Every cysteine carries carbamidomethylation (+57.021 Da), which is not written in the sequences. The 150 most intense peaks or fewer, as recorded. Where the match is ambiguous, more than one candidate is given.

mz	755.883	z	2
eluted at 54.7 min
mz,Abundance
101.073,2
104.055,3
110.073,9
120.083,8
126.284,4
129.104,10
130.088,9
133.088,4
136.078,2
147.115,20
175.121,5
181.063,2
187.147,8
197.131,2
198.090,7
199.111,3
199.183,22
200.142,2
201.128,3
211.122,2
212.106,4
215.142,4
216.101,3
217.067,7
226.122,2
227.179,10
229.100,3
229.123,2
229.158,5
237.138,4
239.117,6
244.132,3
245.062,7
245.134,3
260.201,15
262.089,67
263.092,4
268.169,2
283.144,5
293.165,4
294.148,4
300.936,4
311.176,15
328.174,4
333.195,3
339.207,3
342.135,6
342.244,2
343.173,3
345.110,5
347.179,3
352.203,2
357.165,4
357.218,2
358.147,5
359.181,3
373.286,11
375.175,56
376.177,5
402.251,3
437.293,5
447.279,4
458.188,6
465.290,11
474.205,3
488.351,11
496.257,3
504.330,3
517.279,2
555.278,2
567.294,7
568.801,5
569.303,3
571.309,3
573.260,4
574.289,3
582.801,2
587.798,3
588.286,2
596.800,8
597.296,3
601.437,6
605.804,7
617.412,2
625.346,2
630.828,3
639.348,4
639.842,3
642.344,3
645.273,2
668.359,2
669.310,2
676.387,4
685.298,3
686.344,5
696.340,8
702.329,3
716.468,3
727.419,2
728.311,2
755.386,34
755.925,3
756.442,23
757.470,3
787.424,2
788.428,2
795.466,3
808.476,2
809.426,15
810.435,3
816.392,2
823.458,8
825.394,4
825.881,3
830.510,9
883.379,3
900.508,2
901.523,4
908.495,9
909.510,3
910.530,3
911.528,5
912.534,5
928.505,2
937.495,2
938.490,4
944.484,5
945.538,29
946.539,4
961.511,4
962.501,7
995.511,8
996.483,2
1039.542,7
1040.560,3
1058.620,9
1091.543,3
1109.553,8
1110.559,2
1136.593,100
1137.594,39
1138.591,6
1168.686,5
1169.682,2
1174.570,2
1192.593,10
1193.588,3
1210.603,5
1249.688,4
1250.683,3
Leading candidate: M(ox)NLPMVIEAYASR
Certainty: near certain
Formula: C65H107N17O20S2; Monoisotopic mass: 1509.7320 Da; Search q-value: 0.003; Observed mass: 1509.751 Da; Termini: one end was not made by the enzyme
Assigned peaks:
m/z 175.121: y(1)
m/z 333.195: y(3)
m/z 496.257: y(4)
m/z 567.294: y(5)
m/z 696.340: y(6)
m/z 809.426: y(7)
m/z 908.495: y(8)
m/z 1039.542: y(9)
m/z 1136.593: y(10)
m/z 568.801: y(10)^2+
m/z 1249.688: y(11)
m/z 625.346: y(11)^2+
m/z 262.089: b(2)
m/z 375.175: b(3)
m/z 198.090: b(2)-64
m/z 245.062: b(2)-17
m/z 311.176: b(3)-64
m/z 357.165: b(3)-18
m/z 358.147: b(3)-17
m/z 347.179: a(3)
m/z 328.174: int PMV
m/z 104.055: M immonium
m/z 136.078: Y immonium
m/z 263.092: b(2) 13C
m/z 376.177: b(3) 13C
m/z 569.303: y(10)^2+ 13C
m/z 810.435: y(7) 13C
m/z 1137.594: y(10) 13C
m/z 1138.591: y(10) 13C2
m/z 1250.683: y(11) 13C

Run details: The sample was digested using trypsin. Note that the data were acquired on Q Exactive HF-X with HCD fragmentation.